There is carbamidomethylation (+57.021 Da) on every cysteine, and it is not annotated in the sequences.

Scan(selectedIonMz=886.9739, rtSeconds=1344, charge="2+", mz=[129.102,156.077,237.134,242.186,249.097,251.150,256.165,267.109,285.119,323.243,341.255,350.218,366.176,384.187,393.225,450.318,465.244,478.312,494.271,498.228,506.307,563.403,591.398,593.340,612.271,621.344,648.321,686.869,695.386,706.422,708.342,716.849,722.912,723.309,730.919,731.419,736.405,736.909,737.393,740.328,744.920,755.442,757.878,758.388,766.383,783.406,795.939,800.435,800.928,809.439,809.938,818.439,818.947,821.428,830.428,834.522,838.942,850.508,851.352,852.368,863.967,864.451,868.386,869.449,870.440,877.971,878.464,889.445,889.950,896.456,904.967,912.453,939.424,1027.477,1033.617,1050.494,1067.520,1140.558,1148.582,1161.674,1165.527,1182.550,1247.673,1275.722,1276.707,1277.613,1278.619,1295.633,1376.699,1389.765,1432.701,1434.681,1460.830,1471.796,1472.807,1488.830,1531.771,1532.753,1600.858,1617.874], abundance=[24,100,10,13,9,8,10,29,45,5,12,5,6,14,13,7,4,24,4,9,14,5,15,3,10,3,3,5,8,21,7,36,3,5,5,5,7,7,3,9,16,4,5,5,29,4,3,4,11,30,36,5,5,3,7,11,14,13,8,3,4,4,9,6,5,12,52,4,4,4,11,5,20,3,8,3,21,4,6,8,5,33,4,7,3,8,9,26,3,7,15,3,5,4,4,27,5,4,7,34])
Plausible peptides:
1. IKVHLDKAQQNNVEH, very high, 99%
Modified residues: none | Chemical formula: C76H125N25O24 | Theoretical neutral mass: 1771.9329 Da | Cleavages seen: 14 of 14 | Precursor neutral mass: 1771.933 Da
Explained peaks:
156.077  y1+
237.134  internal-VH
242.186  b2+
251.150  internal-HL
267.109  y2-H2O+
285.119  y2+
323.243  b3-H2O+
341.255  b3+
350.218  internal-VHL
366.176  y3-H2O+
384.187  y3+
450.318  a4+
465.244  internal-VHLD
478.312  b4+
494.271  internal-HLDK
498.228  y4+
563.403  a5+
591.398  b5+
612.271  y5+
648.321  y11++
686.869  b12-NH3++
695.386  b12++
706.422  b6+
708.342  y12-NH3++
716.849  y12++
723.309  y6-NH3+
736.405  b13-NH3++
736.909  b13-NH3++ isotope
740.328  y6+
744.920  b13++
757.878  y13-NH3++
766.383  y13++
800.435  b14-H2O++
800.928  b14-NH3++
809.439  b14++
809.938  b14++ isotope
821.428  y14-H2O++
830.428  y14++
834.522  b7+
851.352  y7-NH3+
868.386  y7+
877.971  precursor-H2O++
878.464  precursor-NH3++
939.424  y8+
1033.617  b9+
1050.494  y9-NH3+
1067.520  y9+
1161.674  b10+
1165.527  y10-NH3+
1182.550  y10+
1275.722  b11+
1277.613  y11-H2O+
1278.619  y11-NH3+
1295.633  y11+
1389.765  b12+
1432.701  y12+
1460.830  a13+
1471.796  b13-NH3+
1472.807  b13-NH3+ isotope
1488.830  b13+
1531.771  y13+
1600.858  b14-NH3+
1617.874  b14+

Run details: The origin of the sample is Homo sapiens. Digestion was done with chymotrypsin. Acquisition details: instrument Q Exactive, fragmentation HCD.